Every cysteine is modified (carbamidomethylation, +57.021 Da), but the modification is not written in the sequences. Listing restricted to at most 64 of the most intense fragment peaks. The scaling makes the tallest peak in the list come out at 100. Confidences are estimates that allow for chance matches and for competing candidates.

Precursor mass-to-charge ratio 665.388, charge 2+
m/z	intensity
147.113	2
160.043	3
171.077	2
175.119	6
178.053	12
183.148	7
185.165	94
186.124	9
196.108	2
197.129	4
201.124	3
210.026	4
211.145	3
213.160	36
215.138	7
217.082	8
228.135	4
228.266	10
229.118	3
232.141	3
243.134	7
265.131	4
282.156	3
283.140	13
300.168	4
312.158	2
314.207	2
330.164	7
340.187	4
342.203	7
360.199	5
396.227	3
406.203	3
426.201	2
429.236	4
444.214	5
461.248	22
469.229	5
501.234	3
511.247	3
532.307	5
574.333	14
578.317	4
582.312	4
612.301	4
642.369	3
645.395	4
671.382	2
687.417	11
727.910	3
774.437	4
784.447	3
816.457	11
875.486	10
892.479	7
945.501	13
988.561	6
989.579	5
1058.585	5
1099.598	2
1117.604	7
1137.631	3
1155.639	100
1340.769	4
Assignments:
147.113,y1
185.165,a2
201.124,y2-NH3
213.160,b2
314.207,a3
342.203,b3
429.236,y8-H2O 2+
532.307,y5
645.395,y6
774.437,y7
875.486,y8
988.561,y9
1099.598,y10-H2O
1117.604,y10
Proposed sequence: VLELTELNSLAK, probability 99%
Elemental formula: C59H104N14O20
Theoretical neutral mass: 1328.7551 Da
Intensity explained: 33%
Bond coverage: 7 of 11
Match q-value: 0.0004
Precursor neutral mass: 1328.761 Da
Residues whose order the peaks leave open: V1-L2, N8-A11

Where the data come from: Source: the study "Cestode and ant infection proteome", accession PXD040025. The sample derives from Temnothorax nylanderi. The proteins had been digested by trypsin. Recorded with HCD fragmentation (instrument: Q Exactive HF).